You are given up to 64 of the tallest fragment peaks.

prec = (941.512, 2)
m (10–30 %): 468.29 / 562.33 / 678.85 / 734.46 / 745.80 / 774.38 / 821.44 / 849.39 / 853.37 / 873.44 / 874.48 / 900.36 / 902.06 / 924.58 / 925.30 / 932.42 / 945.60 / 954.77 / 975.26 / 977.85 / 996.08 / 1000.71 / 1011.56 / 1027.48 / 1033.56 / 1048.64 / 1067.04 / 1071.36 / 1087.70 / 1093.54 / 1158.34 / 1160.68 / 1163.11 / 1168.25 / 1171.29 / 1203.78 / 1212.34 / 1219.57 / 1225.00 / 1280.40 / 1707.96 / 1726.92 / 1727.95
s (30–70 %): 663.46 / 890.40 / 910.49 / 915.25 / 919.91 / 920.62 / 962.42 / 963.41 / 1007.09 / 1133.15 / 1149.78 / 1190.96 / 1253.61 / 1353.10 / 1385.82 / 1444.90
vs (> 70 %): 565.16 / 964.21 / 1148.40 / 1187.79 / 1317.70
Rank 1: (tmt)-GYDNGIIWATWK(tmt) (99%)
Mods: a TMT 6/10/11-plex tag on the N-terminus and a TMT 6/10/11-plex tag on K12
Elemental formula: C84[13C]8H134N18[15N]2O22
Calculated mass: 1881.0191 Da
Explained intensity: 27%
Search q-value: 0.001
Taxon: Homo sapiens
Annotated peaks: 562.33 [y2 +WK(tmt)]; 663.46 [y3 +T]; 734.46 [y4 +A]; 920.62 [y5 +W]; 1033.56 [y6 +I]; 1203.78 [y8 +GI]; 1317.70 [y9 +N]; 565.16 [b3 +(tmt)-GYD]; 849.39 [b6 +NGI]; 962.42 [b7 +I]; 1148.40 [b8 +W]; 1219.57 [b9 +A]; 821.44 [a6]; 932.42 [precursor-H2O++]

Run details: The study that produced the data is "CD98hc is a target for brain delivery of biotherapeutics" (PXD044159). Taxon: Homo sapiens. Protease for the digest: trypsin. How were the spectra acquired? On Orbitrap Fusion, using CID. Fragments were measured at unit resolution, so match them within 0.5 m/z.